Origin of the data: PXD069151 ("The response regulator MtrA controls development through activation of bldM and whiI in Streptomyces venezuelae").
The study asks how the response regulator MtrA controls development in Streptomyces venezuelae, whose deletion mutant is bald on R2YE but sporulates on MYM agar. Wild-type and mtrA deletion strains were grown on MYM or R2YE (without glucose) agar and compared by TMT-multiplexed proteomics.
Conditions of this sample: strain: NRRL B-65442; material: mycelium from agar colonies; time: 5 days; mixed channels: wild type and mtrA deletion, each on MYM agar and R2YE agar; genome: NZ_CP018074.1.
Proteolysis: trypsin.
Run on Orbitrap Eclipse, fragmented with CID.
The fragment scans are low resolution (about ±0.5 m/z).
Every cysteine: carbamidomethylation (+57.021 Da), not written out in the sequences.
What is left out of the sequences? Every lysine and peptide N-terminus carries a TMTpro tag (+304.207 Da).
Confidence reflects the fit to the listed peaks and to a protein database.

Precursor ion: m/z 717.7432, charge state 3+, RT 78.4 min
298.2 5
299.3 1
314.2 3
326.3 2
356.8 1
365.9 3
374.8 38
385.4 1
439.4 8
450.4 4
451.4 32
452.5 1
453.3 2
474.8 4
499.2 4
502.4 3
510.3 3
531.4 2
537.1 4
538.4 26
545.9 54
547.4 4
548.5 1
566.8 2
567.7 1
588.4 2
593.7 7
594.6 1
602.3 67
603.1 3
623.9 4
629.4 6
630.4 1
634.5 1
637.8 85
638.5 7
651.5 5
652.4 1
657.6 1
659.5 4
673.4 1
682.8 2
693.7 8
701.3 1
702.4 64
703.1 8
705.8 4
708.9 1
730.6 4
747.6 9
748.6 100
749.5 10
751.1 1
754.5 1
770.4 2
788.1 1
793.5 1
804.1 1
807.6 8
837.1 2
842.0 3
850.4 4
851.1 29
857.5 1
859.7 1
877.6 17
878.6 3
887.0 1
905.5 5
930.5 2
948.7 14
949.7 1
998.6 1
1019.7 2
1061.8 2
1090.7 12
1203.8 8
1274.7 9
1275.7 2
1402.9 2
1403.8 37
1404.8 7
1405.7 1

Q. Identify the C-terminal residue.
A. K (lysine).

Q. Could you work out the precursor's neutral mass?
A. By the relation M = (m/z − 1.00728) × 3, M is 2150.208 Da.

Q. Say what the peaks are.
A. 374.8 = y4++ | 439.4 = y5++ | 451.4 = y1 | 452.5 = y1 iso1 | 474.8 = y6++ | 510.3 = b7++ | 531.4 = y7++ | 538.4 = y2 | 545.9 = b8++ | 547.4 = b2 | 548.5 = b2 iso1 | 602.3 = b9++ | 623.9 = y9++ | 637.8 = b10++ | 651.5 = y3 | 652.4 = y3 iso1 | 702.4 = b11++ or y11++ | 730.6 = y4-H2O | 748.6 = y4 | 807.6 = b13++ | 842.0 = b14-H2O++ | 877.6 = y5 | 878.6 = y5 iso1 | 905.5 = b6 | 948.7 = y6 | 949.7 = y6 iso1 | 1019.7 = b7 | 1061.8 = y7 | 1090.7 = b8 | 1203.8 = b9 | 1274.7 = b10 | 1275.7 = b10 iso1 | 1402.9 = y11 | 1403.8 = b11 | 1404.8 = b11 iso1

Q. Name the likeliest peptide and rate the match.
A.
1) ELSDGVNALAEPLSK (very high, 99%)